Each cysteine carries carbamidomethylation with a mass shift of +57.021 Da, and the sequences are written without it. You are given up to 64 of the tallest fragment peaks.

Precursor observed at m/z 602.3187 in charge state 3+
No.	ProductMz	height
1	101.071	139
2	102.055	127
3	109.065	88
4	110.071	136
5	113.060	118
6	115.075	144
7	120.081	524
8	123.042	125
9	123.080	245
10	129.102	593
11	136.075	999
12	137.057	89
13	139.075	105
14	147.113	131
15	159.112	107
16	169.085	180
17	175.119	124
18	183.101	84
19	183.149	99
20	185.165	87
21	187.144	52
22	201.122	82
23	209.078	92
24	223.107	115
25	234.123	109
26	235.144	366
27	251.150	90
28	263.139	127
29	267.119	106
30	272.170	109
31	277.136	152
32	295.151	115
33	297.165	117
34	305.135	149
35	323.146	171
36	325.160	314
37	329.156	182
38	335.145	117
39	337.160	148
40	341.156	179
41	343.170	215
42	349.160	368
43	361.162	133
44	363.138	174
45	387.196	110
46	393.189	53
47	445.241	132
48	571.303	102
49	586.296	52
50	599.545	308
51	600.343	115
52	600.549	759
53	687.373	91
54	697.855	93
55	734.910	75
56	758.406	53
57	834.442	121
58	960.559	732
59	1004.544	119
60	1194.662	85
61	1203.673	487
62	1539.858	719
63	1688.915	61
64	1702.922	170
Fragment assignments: imm F 120.08, imm Y 136.08, y1 175.12, a2 223.11, internal-SFPL 445.24, y8 960.56, y10 1194.66
Rank 1: YSNFVSFPLYLNGKR
Reliability: 60%
Observed mass: 1803.934 Da

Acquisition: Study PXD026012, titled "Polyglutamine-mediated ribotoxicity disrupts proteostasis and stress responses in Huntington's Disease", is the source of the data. The study's record names Homo sapiens and Mus musculus. Recorded for this sample: method: HCD, Orbitrap MS/MS peak list (MaxQuant). Digested with trypsin. Multiply charged fragments may be listed at their singly charged m/z, since the data were charge-deconvoluted.